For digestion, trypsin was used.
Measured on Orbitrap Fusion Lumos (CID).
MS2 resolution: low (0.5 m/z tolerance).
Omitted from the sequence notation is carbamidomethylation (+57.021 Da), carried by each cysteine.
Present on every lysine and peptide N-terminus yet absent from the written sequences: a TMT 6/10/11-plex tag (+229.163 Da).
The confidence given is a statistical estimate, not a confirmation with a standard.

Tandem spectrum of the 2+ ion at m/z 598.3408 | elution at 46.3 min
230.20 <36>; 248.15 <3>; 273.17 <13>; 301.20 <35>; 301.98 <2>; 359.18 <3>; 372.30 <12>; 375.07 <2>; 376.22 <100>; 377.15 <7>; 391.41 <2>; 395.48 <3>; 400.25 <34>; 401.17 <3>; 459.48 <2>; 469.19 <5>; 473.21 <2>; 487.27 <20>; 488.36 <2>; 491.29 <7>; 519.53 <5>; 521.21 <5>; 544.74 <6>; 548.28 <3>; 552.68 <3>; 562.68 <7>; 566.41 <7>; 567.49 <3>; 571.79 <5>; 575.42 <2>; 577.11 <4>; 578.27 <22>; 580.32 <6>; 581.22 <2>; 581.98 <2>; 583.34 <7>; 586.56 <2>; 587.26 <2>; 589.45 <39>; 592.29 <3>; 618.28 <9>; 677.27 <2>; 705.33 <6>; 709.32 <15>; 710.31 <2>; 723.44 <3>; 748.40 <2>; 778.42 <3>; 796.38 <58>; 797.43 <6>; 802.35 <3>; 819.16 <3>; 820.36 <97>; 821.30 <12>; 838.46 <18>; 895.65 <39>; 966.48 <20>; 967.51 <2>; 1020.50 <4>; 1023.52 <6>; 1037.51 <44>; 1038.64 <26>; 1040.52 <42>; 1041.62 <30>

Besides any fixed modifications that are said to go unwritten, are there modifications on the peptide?
No modifications to list.

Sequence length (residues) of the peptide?
7 amino acid residues.

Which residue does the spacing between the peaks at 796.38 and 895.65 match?
The gap is 99.27, which matches valine (V), residue mass 99.07.

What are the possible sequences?
1. AVSMSDK (0.99)

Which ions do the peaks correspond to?
376.22 (y1 +K); 491.29 (y2 +D); 578.27 (y3 +S); 709.32 (y4 +M); 796.38 (y5 +S); 895.65 (y6 +V); 301.20 (b1 +A); 400.25 (b2 +V); 487.27 (b3 +S); 618.28 (b4 +M); 705.33 (b5 +S); 820.36 (b6 +D); 359.18 (y1-NH3); 473.21 (y2-H2O); 778.42 (y5-H2O); 469.19 (b3-H2O); 802.35 (b6-H2O); 273.17 (a1); 372.30 (a2); 589.45 (precursor-H2O++); 377.15 (y1 M+1); 401.17 (b2 M+1); 488.36 (b3 M+1); 710.31 (y4 M+1); 797.43 (y5 M+1); 821.30 (b6 M+1)

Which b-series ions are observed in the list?
b1, b2, b3, b4, b5 and b6.

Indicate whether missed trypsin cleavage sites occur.
Zero.

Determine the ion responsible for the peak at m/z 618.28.
What appears at m/z 618.28 is b4, namely the first 4 residues (AVSM), charge 1+.